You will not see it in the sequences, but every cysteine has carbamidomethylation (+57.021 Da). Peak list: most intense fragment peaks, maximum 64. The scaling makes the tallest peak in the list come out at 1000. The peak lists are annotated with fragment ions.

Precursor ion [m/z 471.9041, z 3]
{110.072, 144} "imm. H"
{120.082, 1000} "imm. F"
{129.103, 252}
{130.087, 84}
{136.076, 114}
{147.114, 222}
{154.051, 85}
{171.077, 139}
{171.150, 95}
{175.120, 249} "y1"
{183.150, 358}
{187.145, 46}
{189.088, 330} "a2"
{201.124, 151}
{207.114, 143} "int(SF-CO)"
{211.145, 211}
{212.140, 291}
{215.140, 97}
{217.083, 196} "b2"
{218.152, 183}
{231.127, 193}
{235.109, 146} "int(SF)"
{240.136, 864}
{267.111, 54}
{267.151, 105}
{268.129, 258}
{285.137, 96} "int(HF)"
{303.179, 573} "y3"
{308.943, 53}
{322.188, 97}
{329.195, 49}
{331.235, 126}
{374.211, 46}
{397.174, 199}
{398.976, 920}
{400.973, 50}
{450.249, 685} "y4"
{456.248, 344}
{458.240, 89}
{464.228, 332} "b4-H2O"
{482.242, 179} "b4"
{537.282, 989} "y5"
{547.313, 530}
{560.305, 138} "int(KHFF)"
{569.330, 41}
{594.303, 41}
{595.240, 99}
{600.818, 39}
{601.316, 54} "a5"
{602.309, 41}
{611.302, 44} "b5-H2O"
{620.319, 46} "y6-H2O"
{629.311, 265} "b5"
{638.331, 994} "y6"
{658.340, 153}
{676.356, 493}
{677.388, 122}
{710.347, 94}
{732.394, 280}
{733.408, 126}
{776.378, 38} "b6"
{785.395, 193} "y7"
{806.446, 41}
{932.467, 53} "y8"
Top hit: SEKHFFTSFGAR (confidence 0.99)
PTMs: none
Chemical formula: C65H92N18O18
Calculated mass: 1412.6837 Da
Precursor neutral mass: 1412.690 Da
Order not shown by the fragments: S1-E2, K3-H4, G10-A11

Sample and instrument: The analysed material came from Homo sapiens. Fragmentation = HCD.